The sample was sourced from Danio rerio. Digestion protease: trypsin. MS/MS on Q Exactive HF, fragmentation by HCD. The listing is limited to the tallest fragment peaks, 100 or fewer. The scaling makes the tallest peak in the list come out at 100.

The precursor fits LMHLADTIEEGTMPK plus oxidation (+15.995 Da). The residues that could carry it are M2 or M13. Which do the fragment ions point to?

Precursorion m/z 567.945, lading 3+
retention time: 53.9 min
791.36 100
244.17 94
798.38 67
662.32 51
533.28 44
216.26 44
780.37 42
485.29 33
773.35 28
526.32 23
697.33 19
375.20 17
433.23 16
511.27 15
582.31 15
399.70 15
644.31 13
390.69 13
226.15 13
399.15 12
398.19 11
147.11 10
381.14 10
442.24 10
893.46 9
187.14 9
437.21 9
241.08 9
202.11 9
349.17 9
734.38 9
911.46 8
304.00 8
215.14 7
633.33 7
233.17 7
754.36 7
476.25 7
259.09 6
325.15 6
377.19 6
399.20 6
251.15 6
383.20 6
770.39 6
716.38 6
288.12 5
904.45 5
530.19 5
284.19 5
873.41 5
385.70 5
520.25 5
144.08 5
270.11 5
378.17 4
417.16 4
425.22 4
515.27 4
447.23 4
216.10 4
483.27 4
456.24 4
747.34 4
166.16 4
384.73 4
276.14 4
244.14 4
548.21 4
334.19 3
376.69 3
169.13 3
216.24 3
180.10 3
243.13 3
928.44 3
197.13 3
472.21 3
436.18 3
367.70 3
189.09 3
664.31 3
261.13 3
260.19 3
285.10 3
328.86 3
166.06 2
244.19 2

The modification must be on M2, not on M13, to fit y(6) at 662.32, y(7) at 791.36 and b(7) at 798.38. Answer: M2 (LM[Oxidation]HLADTIEEGTMPK).

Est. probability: 99%
Ion assignments:
147.11: y(1)
187.14: int(TI-CO)
197.13: b(2)-CH4SO
215.14: int(TI)
226.15: y(2)-H2O
241.08: int(EE-H2O)
243.13: int(IE)
244.17: y(2)
259.09: int(EE)
261.13: b(2)
270.11: int(ADT-H2O)
285.10: int(M[Oxidation]H)
288.12: int(ADT)
349.17: b(6)²⁺
375.20: y(3)
390.69: b(7)-H2O²⁺
398.19: b(3)
399.70: b(7)²⁺
417.16: int(EEGT)
437.21: int(HLAD)
447.23: b(8)-H2O²⁺
456.24: b(8)²⁺
476.25: y(4)
511.27: b(4)
515.27: y(5)-H2O
533.28: y(5)
582.31: b(5)
633.33: b(6)-CH4SO
644.31: y(6)-H2O
662.32: y(6)
664.31: b(12)²⁺
697.33: b(6)
734.38: b(7)-CH4SO
770.39: a(7)
773.35: y(7)-H2O
780.37: b(7)-H2O
791.36: y(7)
798.38: b(7)
893.46: b(8)-H2O
904.45: y(8)
911.46: b(8)